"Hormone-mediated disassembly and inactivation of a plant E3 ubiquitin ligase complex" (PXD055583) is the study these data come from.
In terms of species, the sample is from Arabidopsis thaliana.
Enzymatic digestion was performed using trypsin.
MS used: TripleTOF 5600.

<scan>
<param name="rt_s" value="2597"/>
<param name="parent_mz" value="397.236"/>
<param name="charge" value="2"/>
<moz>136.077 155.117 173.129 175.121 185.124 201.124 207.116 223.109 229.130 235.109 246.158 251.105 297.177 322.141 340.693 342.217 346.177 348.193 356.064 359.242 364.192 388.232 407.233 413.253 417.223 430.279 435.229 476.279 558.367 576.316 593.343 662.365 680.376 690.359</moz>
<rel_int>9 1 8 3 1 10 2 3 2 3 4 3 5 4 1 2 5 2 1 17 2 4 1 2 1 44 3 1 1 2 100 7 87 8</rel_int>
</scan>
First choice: LSYALAR (0.99)
PTMs: none
Theoretical neutral mass: 792.4494 Da
Intensity explained: 96%
Backbone bonds with an ion: 6 of 6
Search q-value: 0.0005
Precursor neutral mass: 792.457 Da
Order taken from the database: none
Peak identities: y1 175.121; y2 246.158; y3 359.242; y4 430.279; y5 593.343; y5++ 297.177; y6 680.376; y6++ 340.693; b2 201.124; b3 364.192; b4 435.229; y2-NH3 229.130; y3-NH3 342.217; y4-NH3 413.253; y5-NH3 576.316; y6-H2O 662.365; b3-H2O 346.177; b4-H2O 417.223; a2 173.129; a4 407.233; parent-H2O++ 388.232; YA-CO internal 207.116; SY-CO internal 223.109; YA internal 235.109; SY internal 251.105; SYA internal 322.141; YAL internal 348.193; imm Y 136.077